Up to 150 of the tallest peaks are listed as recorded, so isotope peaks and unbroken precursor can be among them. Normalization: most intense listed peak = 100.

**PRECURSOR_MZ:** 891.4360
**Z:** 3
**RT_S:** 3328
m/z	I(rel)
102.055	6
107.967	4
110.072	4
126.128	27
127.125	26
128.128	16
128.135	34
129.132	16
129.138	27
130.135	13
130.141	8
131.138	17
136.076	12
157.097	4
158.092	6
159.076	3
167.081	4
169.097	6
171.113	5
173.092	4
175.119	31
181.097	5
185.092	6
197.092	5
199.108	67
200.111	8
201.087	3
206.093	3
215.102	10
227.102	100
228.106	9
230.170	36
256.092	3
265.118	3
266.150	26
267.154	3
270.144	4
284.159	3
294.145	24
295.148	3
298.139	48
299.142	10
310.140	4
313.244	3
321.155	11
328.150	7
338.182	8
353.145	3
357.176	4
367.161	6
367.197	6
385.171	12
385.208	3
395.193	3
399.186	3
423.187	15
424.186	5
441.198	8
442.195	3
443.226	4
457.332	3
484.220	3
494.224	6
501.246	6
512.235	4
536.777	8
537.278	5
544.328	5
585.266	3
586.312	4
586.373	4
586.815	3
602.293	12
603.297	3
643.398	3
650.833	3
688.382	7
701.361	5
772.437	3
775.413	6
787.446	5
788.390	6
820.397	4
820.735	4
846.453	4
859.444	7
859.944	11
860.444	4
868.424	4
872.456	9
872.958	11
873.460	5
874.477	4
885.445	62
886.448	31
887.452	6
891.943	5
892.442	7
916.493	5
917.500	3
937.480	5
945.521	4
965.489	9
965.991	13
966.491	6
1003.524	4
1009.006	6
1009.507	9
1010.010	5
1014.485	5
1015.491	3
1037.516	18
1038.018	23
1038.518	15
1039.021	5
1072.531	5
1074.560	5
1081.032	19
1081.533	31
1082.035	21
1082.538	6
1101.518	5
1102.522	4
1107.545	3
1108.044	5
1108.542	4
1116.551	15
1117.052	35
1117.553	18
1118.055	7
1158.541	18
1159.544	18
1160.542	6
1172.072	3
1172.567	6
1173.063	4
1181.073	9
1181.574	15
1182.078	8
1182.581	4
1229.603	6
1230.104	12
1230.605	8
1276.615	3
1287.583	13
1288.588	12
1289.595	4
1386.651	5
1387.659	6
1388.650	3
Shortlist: {"[+42.0106]-ATPEASGSGEK[+229.1629]VEGSEPSVTYYR": "90%"}
Modifications: acetylation on the N-terminus and a TMT 6/10/11-plex tag on K11
Elemental formula: C112[13C]4H179N28[15N]O43
Monoisotopic mass: 2671.2816 Da
Precursor error: +1.7 ppm
Matched intensity: 72%
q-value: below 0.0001
Taxon: Mus musculus
Explained peaks: 102.06 immonium E, 126.13 reporter, 127.13 reporter, 128.13 reporter, 128.14 reporter, 129.13 reporter, 129.14 reporter, 130.14 reporter, 130.14 reporter, 131.14 reporter, 136.08 immonium Y, 158.09 y1-NH3, 175.12 y1, 197.09 b2-H2O, 215.10 b2, 230.17 cleaved tag, 284.16 a3, 294.15 b3-H2O, 295.15 b3-H2O+i, 298.14 internal-PEA, 299.14 internal-PEA+i, 310.14 internal-TPE-H2O, 321.16 y2-NH3, 328.15 internal-TPE, 338.18 y2, 385.17 internal-PEAS, 385.21 internal-PSVT, 399.19 internal-TPEA, 423.19 b4-H2O, 441.20 b4, 442.20 internal-PEASG, 443.23 y7^2, 484.22 y3-NH3, 494.22 b5-H2O, 501.25 y3, 512.24 b5, 544.33 internal-GEK[+229.1629], 585.27 y4-NH3, 586.37 internal-EK[+229.1629]V, 602.29 y4, 603.30 y4+i, 643.40 internal-GEK[+229.1629]V, 701.36 y5, 788.39 y6, 868.42 y7-NH3, 872.46 y13^2, 872.96 y13^2+i, 873.46 y13^2+2i, 885.45 y7, 886.45 y7+i, 887.45 y7+2i, 965.49 y15^2, 965.99 y15^2+i, 966.49 y15^2+2i, 1009.01 y16^2, 1009.51 y16^2+i, 1010.01 y16^2+2i, 1014.49 y8, 1015.49 y8+i, 1037.52 y17^2, 1038.02 y17^2+i, 1038.52 y17^2+2i, 1039.02 y17^2+3i, 1081.03 y18^2, 1081.53 y18^2+i, 1082.04 y18^2+2i, 1082.54 y18^2+3i, 1101.52 y9, 1102.52 y9+i, 1107.55 y19-H2O^2, 1108.04 y19-NH3^2, 1108.54 y19-NH3^2+i, 1116.55 y19^2, 1117.05 y19^2+i, 1117.55 y19^2+2i, 1118.06 y19^2+3i, 1158.54 y10, 1159.54 y10+i, 1160.54 y10+2i, 1172.07 y20-H2O^2, 1172.57 y20-NH3^2, 1173.06 y20-NH3^2+i, 1181.07 y20^2, 1181.57 y20^2+i, 1182.08 y20^2+2i, 1182.58 y20^2+3i, 1229.60 y21^2, 1230.10 y21^2+i, 1230.61 y21^2+2i, 1287.58 y11, 1288.59 y11+i, 1289.60 y11+2i, 1386.65 y12, 1387.66 y12+i, 1388.65 y12+2i

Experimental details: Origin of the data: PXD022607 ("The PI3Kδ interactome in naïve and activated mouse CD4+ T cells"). The biological material was derived from Mus musculus. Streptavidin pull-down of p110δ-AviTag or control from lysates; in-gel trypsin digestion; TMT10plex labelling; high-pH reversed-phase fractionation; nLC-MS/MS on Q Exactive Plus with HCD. Sample conditions: material: CD4+ T cell blasts; extract: streptavidin affinity purification; mixed: p110δ-AviTag vs control pull-down, unstimulated vs TCR-stimulated. Protein digestion was performed with trypsin. The instrument in this experiment was Q Exactive Plus; ions were fragmented by HCD.